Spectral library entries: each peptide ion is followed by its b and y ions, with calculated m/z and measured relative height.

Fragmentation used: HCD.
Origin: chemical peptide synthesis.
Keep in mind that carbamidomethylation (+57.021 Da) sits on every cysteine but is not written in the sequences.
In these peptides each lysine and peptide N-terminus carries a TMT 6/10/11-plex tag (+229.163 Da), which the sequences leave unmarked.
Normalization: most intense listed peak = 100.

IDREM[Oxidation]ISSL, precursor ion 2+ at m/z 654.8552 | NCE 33
132.1019,21 = y(1)
219.1339,70 = y(2)
306.1660,28 = y(3)
343.2543,28 = b(1)
372.2161,44 = b(4)++
445.7338,41 = b(5)++
458.2812,91 = b(2)
502.2758,37 = b(6)++
545.7919,77 = b(7)++
589.3079,100 = b(8)++
743.4249,11 = b(4)
851.4291,30 = y(7)
966.4561,11 = y(8)
1090.5764,42 = b(7)

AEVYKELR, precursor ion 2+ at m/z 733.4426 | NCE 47
175.1190,77 = y(1)
288.2030,69 = y(2)
301.2073,40 = b(1)
417.2456,8 = y(3)
430.2499,100 = b(2)
529.3184,52 = b(3)
589.8447,9 = b(6)++
692.3817,31 = b(4)
774.5035,7 = y(4)
937.5668,9 = y(5)
1036.6353,13 = y(6)
1165.6779,5 = y(7)

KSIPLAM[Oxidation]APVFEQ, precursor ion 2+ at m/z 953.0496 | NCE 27
147.0764,9 = y(1)
276.1190,3 = y(2)
423.1874,11 = y(3)
534.8627,5 = b(6)++
587.4281,6 = b(1)
608.3804,24 = b(7)++
619.3086,53 = y(5)
643.8990,80 = b(8)++
674.4601,5 = b(2)
690.3457,13 = y(6)
692.4254,8 = b(9)++
741.9595,100 = b(10)++
787.5442,43 = b(3)
815.4938,56 = b(11)++
837.3811,3 = y(7)
880.0151,91 = b(12)++
908.4182,3 = y(8)
997.6810,12 = b(5)
1068.7181,12 = b(6)
1118.5551,13 = y(10)
1215.7535,16 = b(7)
1286.7906,37 = b(8)
1482.9119,5 = b(10)
1629.9802,1 = b(11)

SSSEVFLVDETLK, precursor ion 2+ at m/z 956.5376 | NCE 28
317.2022,27 = b(1)
376.2757,100 = y(1)
404.2343,19 = b(2)
489.3598,33 = y(2)
491.2663,24 = b(3)
590.4075,48 = y(3)
620.3089,72 = b(4)
719.3773,39 = b(5)
719.4501,89 = y(4)
834.4770,65 = y(5)
866.4457,61 = b(6)
933.5454,53 = y(6)
979.5298,54 = b(7)
1046.6295,34 = y(7)
1078.5981,40 = b(8)
1292.7664,25 = y(9)
1322.6677,17 = b(10)
1423.7155,7 = b(11)
1508.8409,8 = y(11)
1536.7994,8 = b(12)
1595.8729,6 = y(12)

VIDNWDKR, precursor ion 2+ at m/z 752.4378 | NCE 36
175.1190,23 = y(1)
329.2386,30 = b(1)
442.3227,11 = b(2)
474.2667,26 = y(5)++
531.7802,2 = y(6)++
532.3768,100 = y(2)
557.3496,40 = b(3)
647.4038,5 = y(3)
665.3820,5 = b(7)++
671.3926,9 = b(4)
833.4831,4 = y(4)
857.4719,4 = b(5)
947.5260,34 = y(5)
972.4988,61 = b(6)
1062.5530,9 = y(6)
1175.6371,22 = y(7)

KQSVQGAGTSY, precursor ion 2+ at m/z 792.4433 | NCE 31
182.0812,7 = y(1)
269.1132,17 = y(2)
370.1609,3 = y(3)
427.1823,2 = y(4)
498.2195,2 = y(5)
515.3265,42 = b(5)++
543.8372,43 = b(6)++
555.2409,5 = y(6)
579.3558,74 = b(7)++
587.4281,13 = b(1)
607.8665,71 = b(8)++
658.3903,100 = b(9)++
683.2995,6 = y(7)
701.9064,67 = b(10)++
715.4867,7 = b(2)
802.5187,14 = b(3)
901.5871,29 = b(4)
1029.6458,32 = b(5)
1086.6671,14 = b(6)
1157.7042,17 = b(7)
1214.7257,11 = b(8)
1315.7734,5 = b(9)

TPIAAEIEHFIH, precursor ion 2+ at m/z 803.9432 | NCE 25
156.0768,26 = y(1)
269.1608,20 = y(2)
331.2179,29 = b(1)
398.2110,3 = y(6)++
416.2292,13 = y(3)
541.3547,3 = b(3)
553.2881,10 = y(4)
596.3322,56 = b(9)++
612.3918,3 = b(4)
638.8379,2 = y(11)++
669.8664,92 = b(10)++
682.3307,2 = y(5)
683.4290,2 = b(5)
726.4084,100 = b(11)++
812.4716,10 = b(6)
925.5556,6 = b(7)
995.4945,1 = y(8)
1054.5981,21 = b(8)
1191.6571,9 = b(9)
1276.6685,11 = y(11)
1338.7255,6 = b(10)
1451.8096,6 = b(11)

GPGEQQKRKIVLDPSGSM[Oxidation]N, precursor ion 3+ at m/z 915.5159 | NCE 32
280.0962,6 = y(2)
287.1917,3 = b(1)
570.3085,3 = b(4)
608.2344,58 = y(6)
670.3959,3 = b(8)++
905.5670,3 = b(10)++
955.1011,6 = b(11)++
1011.6432,6 = b(12)++
1069.1566,100 = b(13)++

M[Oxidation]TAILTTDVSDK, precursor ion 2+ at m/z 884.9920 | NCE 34
376.2757,100 = y(1)
377.2056,9 = b(1)
478.2533,7 = b(2)
491.3027,14 = y(2)
549.2904,15 = b(3)
578.3347,28 = y(3)
662.3745,11 = b(4)
677.4031,40 = y(4)
775.4586,6 = b(5)
792.4301,13 = y(5)
876.5062,4 = b(6)
893.4777,18 = y(6)
994.5255,24 = y(7)
1092.5808,4 = b(8)
1107.6095,29 = y(8)
1220.6936,10 = y(9)
1291.7307,23 = y(10)
1392.7783,9 = y(11)

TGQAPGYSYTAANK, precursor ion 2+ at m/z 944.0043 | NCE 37
331.2179,19 = b(1)
376.2757,29 = y(1)
388.2393,19 = b(2)
490.3187,30 = y(2)
516.2979,100 = b(3)
561.3558,29 = y(3)
587.3350,66 = b(4)
632.3929,23 = y(4)
650.8404,2 = y(10)++
684.3878,2 = b(5)
733.4406,20 = y(5)
741.4092,10 = b(6)
896.5039,10 = y(6)
904.4726,11 = b(7)
983.5359,14 = y(7)
991.5046,9 = b(8)
1146.5992,5 = y(8)
1154.5680,5 = b(9)
1203.6207,5 = y(9)
1255.6156,6 = b(10)
1300.6735,30 = y(10)
1326.6527,4 = b(11)
1371.7106,5 = y(11)
1397.6898,3 = b(12)
1511.7328,2 = b(13)
1556.7906,2 = y(13)

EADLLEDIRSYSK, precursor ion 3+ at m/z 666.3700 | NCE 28
463.3078,2 = y(2)
491.7978,100 = y(6)++
545.2769,8 = b(3)
549.3113,4 = y(7)++
658.3609,2 = b(4)
713.4031,2 = y(4)
726.9166,4 = y(10)++
1015.5145,15 = b(7)

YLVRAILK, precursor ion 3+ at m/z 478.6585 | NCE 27
376.2757,67 = y(1)
381.2472,100 = b(4)++
489.3598,100 = y(2)
529.8498,33 = b(7)++
673.4810,33 = y(4)